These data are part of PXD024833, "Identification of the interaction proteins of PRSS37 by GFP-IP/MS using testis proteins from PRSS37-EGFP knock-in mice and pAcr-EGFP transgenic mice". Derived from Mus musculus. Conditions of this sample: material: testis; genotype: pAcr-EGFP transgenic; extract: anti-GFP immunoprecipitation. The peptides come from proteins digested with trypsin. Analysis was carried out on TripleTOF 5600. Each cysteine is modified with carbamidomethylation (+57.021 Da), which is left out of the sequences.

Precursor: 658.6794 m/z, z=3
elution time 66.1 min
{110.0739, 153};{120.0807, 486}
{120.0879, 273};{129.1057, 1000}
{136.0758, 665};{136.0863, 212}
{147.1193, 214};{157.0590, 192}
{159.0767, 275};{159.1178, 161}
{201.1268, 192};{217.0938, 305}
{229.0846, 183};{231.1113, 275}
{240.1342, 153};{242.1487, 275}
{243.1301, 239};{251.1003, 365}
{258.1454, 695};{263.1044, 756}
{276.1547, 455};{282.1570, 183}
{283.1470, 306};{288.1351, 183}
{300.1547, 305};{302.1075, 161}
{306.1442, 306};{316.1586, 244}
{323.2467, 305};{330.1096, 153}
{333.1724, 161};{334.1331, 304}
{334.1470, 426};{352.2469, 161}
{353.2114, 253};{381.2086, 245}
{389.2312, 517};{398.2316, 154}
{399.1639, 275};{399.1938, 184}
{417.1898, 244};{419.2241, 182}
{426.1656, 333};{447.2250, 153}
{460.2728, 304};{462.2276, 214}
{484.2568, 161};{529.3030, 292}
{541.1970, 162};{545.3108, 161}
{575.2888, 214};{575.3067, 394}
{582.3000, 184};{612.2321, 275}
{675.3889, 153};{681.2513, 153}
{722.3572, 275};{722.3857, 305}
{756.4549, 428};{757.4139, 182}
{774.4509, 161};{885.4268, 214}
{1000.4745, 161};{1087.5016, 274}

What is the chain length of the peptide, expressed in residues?
Peptide length = 17 residues.

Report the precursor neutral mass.
M = (m/z − 1.00728) × 3 = 1973.016 Da.

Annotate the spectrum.
  276.1547 y2 +EK
  460.2728 y4 +AL
  575.3067 y5 +D
  722.3857 y6 +F
  885.4268 y7 +Y
  1000.4745 y8 +D
  1087.5016 y9 +S
  774.4509 b7
  545.3108 b10²⁺ +LSD
  258.1454 y2-H2O
  323.2467 b3-H2O
  756.4549 b7-H2O
  757.4139 b7-NH3
  288.1351 int(FGT-H2O)
  300.1547 int(DAL)
  306.1442 int(FGT)
  426.1656 int(DYF)
  447.2250 int(FDAL)
  541.1970 int(DYFD)
  120.0807 imm(F)
  136.0758 imm(Y)

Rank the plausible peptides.
VKIQFGTLSDYFDALEK
Match confidence: very high, 99%

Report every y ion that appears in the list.
y2, y4, y5, y6, y7, y8 and y9.